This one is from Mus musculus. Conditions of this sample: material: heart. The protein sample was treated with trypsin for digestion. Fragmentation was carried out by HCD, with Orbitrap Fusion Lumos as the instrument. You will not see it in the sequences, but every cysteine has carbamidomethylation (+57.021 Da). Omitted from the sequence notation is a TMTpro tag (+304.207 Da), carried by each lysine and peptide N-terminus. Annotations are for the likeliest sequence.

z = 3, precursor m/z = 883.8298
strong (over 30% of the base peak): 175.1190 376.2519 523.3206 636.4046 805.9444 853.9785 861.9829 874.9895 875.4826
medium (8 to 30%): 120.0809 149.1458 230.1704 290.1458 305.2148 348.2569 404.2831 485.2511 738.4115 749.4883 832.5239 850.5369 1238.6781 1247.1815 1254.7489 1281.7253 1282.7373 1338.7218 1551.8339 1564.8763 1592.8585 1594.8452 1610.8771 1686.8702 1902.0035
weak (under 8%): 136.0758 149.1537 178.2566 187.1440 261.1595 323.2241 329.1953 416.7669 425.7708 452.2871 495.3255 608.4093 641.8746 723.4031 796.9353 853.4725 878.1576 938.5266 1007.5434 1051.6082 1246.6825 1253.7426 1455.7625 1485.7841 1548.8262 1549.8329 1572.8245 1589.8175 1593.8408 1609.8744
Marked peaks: 175.12 y1 | 290.15 y2 | 938.53 y5 | 1051.61 y6 | 1338.72 y9 | 1485.78 y10 | 1572.82 y11 | 1686.87 y12 | 1007.54 y15++ | 376.25 b1 | 523.32 b2 | 636.40 b3 | 749.49 b4 | 850.54 b5 | 832.52 b5-H2O | 348.26 a1 | 495.33 a2 | 608.41 a3 | 878.16 precursor-NH3+++ | 120.08 imm F | 305.21 intact tag
Possible peptides:
- AFIITINSFGTELSKEDR [firm, 99%]
Mods: only the fixed ones
Chemical formula: C107[13C]14H195N25[15N]4O36
Calculated mass: 2648.4671 Da
Precursor error: +0.2 ppm
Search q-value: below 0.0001
Protein: V-type proton ATPase subunit d 1 (Atp6v0d1, P51863)
Taxon: Mus musculus
Measured neutral mass: 2648.468 Da